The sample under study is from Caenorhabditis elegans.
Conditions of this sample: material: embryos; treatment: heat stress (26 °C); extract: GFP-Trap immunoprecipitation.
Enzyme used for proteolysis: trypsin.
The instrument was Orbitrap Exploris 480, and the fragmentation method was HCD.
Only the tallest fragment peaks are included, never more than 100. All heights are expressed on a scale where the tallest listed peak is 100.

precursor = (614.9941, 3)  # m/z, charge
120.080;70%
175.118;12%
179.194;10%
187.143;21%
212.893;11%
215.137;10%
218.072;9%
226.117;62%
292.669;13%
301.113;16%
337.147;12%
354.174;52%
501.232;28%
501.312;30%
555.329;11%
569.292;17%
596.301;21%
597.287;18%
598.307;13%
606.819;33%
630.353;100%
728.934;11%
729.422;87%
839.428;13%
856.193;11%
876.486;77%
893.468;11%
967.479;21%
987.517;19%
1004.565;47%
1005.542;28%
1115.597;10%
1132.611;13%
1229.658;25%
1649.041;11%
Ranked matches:
1) LTGENVPQQFVENVLR: 0.99
Modified residues: none | Chemical formula: C81H131N23O26 | Monoisotopic mass: 1841.9636 Da | Error: -1.7 ppm | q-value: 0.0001 | Protein match: Cullin-2 (cul-2, Q17390) | Taxon: Caenorhabditis elegans | Neutral mass: 1841.960 Da | Order not fixed by the main ion series: L1-T2, G3-V6, N13-L15
Marked peaks: y1 at 175.12; y4 at 501.31; y5 at 630.35; y6 at 729.42; y7 at 876.49; y9 at 1132.61; y10 at 1229.66; b2 at 215.14; b8 at 839.43; b9 at 967.48; y8-17 at 987.52; y10-17(2+) at 606.82; b6-18 at 596.30; b6-17 at 597.29; a2 at 187.14; int PQ at 226.12; int GEN at 301.11; int PQQ at 354.17; immonium F at 120.08